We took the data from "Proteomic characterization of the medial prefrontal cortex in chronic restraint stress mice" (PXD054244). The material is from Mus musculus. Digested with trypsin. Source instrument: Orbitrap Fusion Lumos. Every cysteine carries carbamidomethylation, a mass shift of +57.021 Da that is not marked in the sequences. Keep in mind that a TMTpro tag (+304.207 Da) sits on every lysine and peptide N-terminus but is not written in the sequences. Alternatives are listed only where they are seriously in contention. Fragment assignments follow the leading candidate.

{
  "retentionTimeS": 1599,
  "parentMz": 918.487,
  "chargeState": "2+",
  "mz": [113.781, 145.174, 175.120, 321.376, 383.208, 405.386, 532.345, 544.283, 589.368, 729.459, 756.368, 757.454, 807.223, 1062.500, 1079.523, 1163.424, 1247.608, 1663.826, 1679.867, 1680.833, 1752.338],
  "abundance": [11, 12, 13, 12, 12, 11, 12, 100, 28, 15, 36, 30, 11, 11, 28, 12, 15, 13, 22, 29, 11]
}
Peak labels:
| m/z | ion |
|---|---|
| 175.12 | y(1) |
| 383.21 | y(3)-NH3 |
| 532.35 | b(3) |
| 544.28 | y(5) |
| 589.37 | b(4) |
| 729.46 | a(6) |
| 756.37 | y(7) |
| 757.45 | b(6) |
| 1062.50 | y(10)-NH3 |
| 1079.52 | y(10) |
| 1247.61 | y(12) |
Match: GLGGPAPPEPDSGPQR (0.90)
Elemental formula: C73[13C]7H127N21[15N]2O26
Calculated mass: 1834.9498 Da
Matched intensity: 68%
Backbone bonds with an ion: 6 of 15
Protein's organism: Mus musculus
Stretches of unproven order: G1-G3, P5-A6, P7-E9, P10-D11, S12-Q15